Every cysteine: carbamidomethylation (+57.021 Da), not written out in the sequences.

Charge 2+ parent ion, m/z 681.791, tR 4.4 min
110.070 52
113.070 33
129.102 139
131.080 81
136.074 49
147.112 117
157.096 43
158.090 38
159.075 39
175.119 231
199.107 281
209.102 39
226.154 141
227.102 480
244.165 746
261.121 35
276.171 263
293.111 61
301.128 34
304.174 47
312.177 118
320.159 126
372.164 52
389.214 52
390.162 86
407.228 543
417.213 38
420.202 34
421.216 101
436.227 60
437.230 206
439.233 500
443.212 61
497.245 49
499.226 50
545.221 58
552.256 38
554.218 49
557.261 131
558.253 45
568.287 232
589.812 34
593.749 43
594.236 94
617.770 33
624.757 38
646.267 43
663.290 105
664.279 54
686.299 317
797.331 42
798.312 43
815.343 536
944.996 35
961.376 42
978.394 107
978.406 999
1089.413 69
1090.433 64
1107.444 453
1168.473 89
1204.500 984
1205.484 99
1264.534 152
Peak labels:
m/z 175.119: y1+ +R
m/z 312.177: y2+ +H
m/z 443.212: y3+ +M
m/z 557.261: y4+ +N
m/z 686.299: y5+ +E
m/z 815.343: y6+ +E
m/z 978.406: y7+ +Y
m/z 1107.444: y8+ +E
m/z 1204.500: y9+ +P
m/z 646.267: y10++ +S
m/z 159.075: b2+ +AS
m/z 158.090: y1-NH3+
m/z 797.331: y6-H2O+
m/z 798.312: y6-NH3+
m/z 961.376: y7-NH3+
m/z 1090.433: y8-NH3+
m/z 545.221: y8-H2O++
m/z 593.749: y9-H2O++
m/z 594.236: y9-NH3++
m/z 131.080: a2+
m/z 199.107: int. PE-CO
m/z 227.102: int. PE
m/z 293.111: int. EY
m/z 390.162: int. PEY
m/z 110.070: imm. H
m/z 136.074: imm. Y
Candidates, best first:
  ASPEYEENMHR: 0.99
Mods: none | Formula: C56H83N17O21S | Calculated mass: 1361.5670 Da | Bond coverage: 10 of 10 | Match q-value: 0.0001 | Neutral mass: 1361.567 Da | Stretches of unproven order: none

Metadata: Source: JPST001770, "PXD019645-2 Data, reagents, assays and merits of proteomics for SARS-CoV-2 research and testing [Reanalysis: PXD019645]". The sample was digested using trypsin. Instrument: Orbitrap Fusion Lumos.